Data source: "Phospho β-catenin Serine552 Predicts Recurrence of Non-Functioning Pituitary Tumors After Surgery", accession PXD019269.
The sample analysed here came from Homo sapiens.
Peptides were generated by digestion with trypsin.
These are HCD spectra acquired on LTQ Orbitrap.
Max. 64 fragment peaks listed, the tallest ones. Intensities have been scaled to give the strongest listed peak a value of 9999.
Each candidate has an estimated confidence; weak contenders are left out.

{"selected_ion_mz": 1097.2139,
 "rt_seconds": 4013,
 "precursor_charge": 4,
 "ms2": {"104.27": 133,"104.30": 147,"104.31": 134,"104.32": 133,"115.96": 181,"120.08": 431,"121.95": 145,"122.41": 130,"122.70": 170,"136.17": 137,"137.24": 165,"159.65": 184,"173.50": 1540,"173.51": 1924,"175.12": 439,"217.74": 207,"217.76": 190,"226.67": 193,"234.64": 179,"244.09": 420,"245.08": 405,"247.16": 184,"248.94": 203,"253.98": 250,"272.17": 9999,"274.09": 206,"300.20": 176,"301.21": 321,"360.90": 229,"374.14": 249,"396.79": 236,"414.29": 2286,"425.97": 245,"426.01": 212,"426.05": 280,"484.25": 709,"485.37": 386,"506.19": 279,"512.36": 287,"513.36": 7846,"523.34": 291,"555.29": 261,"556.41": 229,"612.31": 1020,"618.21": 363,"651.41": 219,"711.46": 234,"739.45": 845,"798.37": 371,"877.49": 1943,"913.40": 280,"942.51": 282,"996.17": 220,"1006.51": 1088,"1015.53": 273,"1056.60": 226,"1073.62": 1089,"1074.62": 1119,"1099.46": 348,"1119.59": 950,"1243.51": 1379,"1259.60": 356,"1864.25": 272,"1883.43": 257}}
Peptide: [TMT6plex]-ALVPEM[Oxidation]EDEDEEDDSEDAINEFDFLGSGEDGEGAPDPR
Confidence in the match: 90%
Modified residues: a TMT 6/10/11-plex tag on the N-terminus and oxidation on M6
Formula: C179[13C]4H270N43[15N]O79S
Calculated monoisotopic mass: 4384.8288 Da
Error: -0.5 ppm
Explained intensity: 64%
Cleavages seen: 15 of 37
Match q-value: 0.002
Protein's organism: Homo sapiens
Marked peaks:
ion	m/z
imm(F)	120.08
y1	175.12
int. NE	244.09
int. ED	245.08
y2	272.17
b1	301.21
int. PEM[Oxidation]	374.14
b2	414.29
y4	484.25
a3	485.37
int. NEFD	506.19
b3	513.36
y5	555.29
y6	612.31
int. PEM[Oxidation]ED	618.21
b5	739.45
y8	798.37
y9	913.40
b7	1015.53
y11	1099.46
y13	1243.51
b9	1259.60